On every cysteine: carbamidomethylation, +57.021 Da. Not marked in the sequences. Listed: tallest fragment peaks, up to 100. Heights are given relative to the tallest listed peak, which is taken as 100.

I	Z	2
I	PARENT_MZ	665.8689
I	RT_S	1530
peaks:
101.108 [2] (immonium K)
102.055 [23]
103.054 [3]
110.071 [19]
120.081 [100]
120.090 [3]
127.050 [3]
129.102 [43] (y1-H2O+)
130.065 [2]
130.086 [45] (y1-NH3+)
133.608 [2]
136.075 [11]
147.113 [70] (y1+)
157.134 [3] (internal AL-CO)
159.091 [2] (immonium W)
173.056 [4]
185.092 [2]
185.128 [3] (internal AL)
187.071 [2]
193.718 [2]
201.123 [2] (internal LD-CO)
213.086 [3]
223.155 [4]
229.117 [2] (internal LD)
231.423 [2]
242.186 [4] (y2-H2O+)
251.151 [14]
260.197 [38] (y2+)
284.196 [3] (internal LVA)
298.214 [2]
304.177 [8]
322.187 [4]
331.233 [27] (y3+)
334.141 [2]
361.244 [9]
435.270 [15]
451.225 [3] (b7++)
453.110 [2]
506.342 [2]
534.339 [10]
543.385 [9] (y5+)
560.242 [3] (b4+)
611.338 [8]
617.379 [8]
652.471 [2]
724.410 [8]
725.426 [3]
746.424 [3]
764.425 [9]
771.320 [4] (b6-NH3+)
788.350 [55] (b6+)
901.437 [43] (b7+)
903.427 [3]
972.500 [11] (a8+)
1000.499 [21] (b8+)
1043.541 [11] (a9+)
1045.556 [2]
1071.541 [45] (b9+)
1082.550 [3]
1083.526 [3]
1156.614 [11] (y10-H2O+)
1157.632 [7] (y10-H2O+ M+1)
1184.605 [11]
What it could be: {"RCGWLDLVALK": "99%"}
PTMs: only the fixed ones
Molecular formula: C60H99N17O15S
Calculated monoisotopic mass: 1329.7227 Da
Cleavages seen: 6 of 10
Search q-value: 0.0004
Source protein: Adenylosuccinate synthetase (purA, P56137)
Location: 297-307
Protein's organism: Helicobacter pylori
Likely also present: HLALVTEFGNGELSYTLK (3+, m/z 664.69): 251.151 (b2+); 322.187 (b3+); 361.244 (y3+); 435.270 (b4+); 534.339 (b5+); 611.338 (y5+); 764.425 (b7+); 1082.550 (b10+)

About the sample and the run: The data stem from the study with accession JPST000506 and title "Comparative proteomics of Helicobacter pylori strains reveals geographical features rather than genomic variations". Recorded for this sample: organism: Helicobacter pylori. enzyme=trypsin.